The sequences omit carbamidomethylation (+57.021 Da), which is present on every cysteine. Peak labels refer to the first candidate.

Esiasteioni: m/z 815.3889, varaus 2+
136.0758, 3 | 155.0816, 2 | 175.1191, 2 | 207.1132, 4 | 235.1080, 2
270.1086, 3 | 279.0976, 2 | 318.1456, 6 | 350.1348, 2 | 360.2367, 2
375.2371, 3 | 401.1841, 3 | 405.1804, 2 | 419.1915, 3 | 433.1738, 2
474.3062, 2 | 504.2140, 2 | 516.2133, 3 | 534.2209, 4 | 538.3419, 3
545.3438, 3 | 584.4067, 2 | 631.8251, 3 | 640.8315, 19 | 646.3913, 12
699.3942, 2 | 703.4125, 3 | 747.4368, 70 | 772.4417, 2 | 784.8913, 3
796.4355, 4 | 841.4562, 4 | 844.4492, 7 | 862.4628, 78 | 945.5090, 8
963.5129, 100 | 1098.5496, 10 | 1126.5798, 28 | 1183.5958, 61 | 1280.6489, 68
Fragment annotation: imm. Y (136.0758), PG internal (155.0816), y1 (175.1191), a2 (207.1132), b2 (235.1080), DPG internal (270.1086), YD internal (279.0976), PGY internal (318.1456), b3 (350.1348), y3 (375.2371), PGYT internal (419.1915), YDPG internal (433.1738), y4 (474.3062), b5 (504.2140), PGYTN[+0.9840] internal (534.2209), y5 (545.3438), y12-H2O^2 (631.8251), y12^2 (640.8315), y6 (646.3913), y7 (747.4368), y8-H2O (844.4492), y8 (862.4628), y9-H2O (945.5090), y9 (963.5129), y10 (1126.5798), y11 (1183.5958), y12 (1280.6489)
Possible identities:
* AYDPGYTN[+0.9840]TTAVISR | near certain, 99%
Mods: deamidation on N8
Calculated mass: 1628.7682 Da
Precursor error: -3.0 ppm
Share of listed intensity explained: 92%
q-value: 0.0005

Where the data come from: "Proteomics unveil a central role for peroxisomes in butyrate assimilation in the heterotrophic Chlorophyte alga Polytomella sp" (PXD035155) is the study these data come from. Species: Polytomella sp. SAG 198.80. Conditions of this sample: strain: SAG 198.80; material: cells; medium: HBP medium with butyrate (1 gC/L); time: exponential growth phase. The protein sample was treated with trypsin for digestion. Analysis was carried out on Q Exactive HF.